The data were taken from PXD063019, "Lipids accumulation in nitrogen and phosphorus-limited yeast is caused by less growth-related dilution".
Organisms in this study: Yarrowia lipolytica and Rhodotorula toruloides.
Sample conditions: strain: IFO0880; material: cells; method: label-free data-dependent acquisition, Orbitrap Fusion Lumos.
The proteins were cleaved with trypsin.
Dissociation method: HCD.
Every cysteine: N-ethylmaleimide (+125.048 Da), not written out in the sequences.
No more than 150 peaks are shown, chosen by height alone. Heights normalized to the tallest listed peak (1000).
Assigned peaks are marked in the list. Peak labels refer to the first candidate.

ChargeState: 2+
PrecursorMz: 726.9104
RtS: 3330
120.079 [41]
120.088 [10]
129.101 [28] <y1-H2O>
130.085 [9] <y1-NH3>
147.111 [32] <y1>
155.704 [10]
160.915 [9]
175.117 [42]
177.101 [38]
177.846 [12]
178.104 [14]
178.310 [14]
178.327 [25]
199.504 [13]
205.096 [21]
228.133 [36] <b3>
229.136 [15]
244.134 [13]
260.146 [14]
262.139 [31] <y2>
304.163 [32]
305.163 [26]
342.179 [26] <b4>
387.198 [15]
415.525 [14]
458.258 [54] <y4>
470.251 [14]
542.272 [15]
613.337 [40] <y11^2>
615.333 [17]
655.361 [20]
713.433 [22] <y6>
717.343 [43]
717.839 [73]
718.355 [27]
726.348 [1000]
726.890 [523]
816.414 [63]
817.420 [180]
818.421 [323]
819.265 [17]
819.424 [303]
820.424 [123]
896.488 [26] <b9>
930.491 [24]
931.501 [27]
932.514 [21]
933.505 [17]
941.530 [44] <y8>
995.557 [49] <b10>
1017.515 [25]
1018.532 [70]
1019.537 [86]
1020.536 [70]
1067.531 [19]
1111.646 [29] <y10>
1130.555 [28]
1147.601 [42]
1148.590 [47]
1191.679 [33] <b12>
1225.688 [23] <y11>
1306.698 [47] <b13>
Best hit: AGVNGLLDRVPVDK
Reliability: firm, 99%
Modified residues: none; Chemical formula: C63H109N19O20; Calculated monoisotopic mass: 1451.8096 Da; Precursor error: -2.3 ppm; Bonds covered: 8 of 13; Residues whose order the peaks leave open: A1-V3, G5-L6, L7-D8, P11-V12